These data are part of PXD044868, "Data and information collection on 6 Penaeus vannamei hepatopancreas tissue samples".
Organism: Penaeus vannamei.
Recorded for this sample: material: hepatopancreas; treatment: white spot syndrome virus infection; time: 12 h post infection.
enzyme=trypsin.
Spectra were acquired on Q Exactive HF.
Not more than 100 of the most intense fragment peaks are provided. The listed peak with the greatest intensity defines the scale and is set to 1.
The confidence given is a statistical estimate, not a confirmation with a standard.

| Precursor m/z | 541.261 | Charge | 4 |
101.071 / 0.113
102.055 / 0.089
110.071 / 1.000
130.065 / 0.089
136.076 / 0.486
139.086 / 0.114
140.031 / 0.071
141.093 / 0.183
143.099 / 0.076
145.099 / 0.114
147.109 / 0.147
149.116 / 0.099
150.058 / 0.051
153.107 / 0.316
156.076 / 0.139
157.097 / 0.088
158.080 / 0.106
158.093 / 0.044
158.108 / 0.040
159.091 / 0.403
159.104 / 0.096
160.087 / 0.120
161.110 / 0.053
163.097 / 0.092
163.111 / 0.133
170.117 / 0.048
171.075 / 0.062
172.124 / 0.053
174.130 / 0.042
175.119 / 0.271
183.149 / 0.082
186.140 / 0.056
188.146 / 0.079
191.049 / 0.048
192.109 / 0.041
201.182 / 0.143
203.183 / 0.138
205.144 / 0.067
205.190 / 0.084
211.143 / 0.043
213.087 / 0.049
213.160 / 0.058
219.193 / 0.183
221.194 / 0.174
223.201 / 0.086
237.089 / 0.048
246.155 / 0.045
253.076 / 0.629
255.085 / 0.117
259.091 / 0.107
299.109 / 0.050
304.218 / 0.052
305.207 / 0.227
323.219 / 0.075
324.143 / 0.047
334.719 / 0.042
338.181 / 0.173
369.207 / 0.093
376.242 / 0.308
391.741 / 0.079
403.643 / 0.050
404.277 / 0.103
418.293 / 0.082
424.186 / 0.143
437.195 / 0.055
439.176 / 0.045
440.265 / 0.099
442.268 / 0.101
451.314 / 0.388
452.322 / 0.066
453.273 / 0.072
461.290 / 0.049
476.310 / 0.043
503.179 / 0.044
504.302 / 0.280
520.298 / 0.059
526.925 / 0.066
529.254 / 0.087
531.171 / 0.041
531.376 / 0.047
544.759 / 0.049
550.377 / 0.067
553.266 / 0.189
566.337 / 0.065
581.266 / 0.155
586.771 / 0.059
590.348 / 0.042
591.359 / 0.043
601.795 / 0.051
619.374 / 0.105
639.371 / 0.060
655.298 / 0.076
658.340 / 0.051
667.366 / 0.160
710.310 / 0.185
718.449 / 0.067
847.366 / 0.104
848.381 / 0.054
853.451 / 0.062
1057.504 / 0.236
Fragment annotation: 175.119 y_1+ +R, 338.181 y_2+ +Y, 581.266 y_4+ +NE, 710.310 y_5+ +E, 847.366 y_6+ +H, 424.186 y_6++, 1057.504 y_8+ +PL, 529.254 y_8++, 586.771 y_9++ +D, 655.298 y_10++ +H, 437.195 y_10+++, 504.302 b_2+ +(itraq8)-AQ, 667.366 b_3+ +Y, 853.451 b_4+ +W, 553.266 b_6++ +HD, 601.795 b_7++ +P, 658.340 b_8++ +L, 158.093 y_1-NH3+, 544.759 b_6-NH3++, 476.310 a_2+, 639.371 a_3+, 101.071 immonium Q, 102.055 immonium E, 110.071 immonium H, 136.076 immonium Y, 159.091 immonium W
Candidates: {"(itraq8)-AQYWHDPLHENEYR": "very strong"}
PTMs: an iTRAQ 8-plex tag on the N-terminus
Calculated monoisotopic mass: 2161.0284 Da
Species: Penaeus vannamei
Measured neutral mass: 2161.015 Da